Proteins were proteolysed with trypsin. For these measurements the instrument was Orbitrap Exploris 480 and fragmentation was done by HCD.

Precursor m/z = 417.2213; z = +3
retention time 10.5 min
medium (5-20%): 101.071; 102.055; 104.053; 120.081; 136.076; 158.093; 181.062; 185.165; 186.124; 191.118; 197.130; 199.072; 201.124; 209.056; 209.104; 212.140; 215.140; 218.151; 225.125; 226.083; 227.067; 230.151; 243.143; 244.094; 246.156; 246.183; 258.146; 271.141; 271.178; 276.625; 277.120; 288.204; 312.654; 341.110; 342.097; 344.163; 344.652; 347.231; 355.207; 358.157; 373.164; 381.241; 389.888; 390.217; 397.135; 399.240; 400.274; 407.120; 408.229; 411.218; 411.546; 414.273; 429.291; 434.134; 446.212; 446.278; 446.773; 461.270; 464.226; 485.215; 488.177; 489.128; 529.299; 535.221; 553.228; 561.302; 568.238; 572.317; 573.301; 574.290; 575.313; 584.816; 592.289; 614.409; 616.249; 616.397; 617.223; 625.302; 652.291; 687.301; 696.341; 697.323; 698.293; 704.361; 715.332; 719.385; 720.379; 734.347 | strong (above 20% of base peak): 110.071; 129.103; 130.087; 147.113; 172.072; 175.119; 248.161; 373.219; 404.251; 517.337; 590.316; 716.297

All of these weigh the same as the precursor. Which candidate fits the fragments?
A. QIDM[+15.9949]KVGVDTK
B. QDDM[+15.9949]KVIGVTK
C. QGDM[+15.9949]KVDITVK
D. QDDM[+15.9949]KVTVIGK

Best fit: B

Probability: 99%
Peak annotations:
ion	m/z
y1	147.113
y2	248.161
y3	347.231
y4	404.251
y5	517.337
y6	616.397
y8^2	446.278
y10^2	561.302
b2	244.094
y1-H2O	129.103
y1-NH3	130.087
y2-H2O	230.151
y8-CH4SO^2	414.273
y10-CH4SO^2	529.299
b2-H2O	226.083
b2-NH3	227.067
b3-H2O	341.110
b3-NH3	342.097
b4-NH3	489.128
b5-H2O	616.249
b5-NH3	617.223
b6-NH3	716.297
b6-H2O^2	358.157
a1	101.071
parent-H2O^3	411.218
parent-NH3^3	411.546
internal-GVT	258.146
M immonium	104.053